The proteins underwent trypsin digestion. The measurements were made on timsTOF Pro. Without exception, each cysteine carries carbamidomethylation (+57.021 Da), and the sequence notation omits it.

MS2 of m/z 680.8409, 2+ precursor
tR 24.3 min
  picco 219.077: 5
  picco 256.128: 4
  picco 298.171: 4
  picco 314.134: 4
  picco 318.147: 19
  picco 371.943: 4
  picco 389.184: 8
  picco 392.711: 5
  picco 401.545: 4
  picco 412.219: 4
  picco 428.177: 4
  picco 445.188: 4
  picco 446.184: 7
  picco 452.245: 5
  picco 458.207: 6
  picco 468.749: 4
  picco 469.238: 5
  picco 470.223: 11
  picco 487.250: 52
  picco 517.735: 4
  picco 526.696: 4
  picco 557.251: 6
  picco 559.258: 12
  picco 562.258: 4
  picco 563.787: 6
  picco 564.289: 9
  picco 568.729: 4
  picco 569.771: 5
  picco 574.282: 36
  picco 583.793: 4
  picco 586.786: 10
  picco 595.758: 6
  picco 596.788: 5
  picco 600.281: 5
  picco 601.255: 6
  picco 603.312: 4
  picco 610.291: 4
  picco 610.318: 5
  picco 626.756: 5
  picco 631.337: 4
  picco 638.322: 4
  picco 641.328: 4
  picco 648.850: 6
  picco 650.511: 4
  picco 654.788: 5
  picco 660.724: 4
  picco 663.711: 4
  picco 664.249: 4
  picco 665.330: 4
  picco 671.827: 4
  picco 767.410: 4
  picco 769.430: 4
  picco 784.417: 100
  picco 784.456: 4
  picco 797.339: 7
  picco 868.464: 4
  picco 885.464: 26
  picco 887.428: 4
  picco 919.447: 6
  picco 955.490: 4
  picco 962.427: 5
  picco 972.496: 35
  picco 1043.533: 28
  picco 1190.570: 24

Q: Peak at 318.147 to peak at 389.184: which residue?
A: A difference of 71.037 is observed; it matches alanine (A), residue mass 71.037.

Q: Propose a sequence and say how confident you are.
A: AVM(ox)ASTPISPENK, probability 99%

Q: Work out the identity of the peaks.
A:
internal M(ox)A	219.077
internal SPE	314.134
b3	318.147
b4	389.184
y7 2+	392.711
b5-CH4SO	412.219
internal SPEN	428.177
b5-H2O	458.207
y4-H2O	469.238
y4-NH3	470.223
y4	487.250
y5-NH3	557.251
b6-H2O	559.258
y5	574.282
y11-H2O 2+	586.786
b7-CH4SO	610.318
y7	784.417
y8	885.464
y9	972.496
y10	1043.533
y11	1190.570

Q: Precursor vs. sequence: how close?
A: m/z (calc) = 680.8425; error = -2.3 ppm.

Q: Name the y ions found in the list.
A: y4, y5, y7, y8, y9, y10 and y11.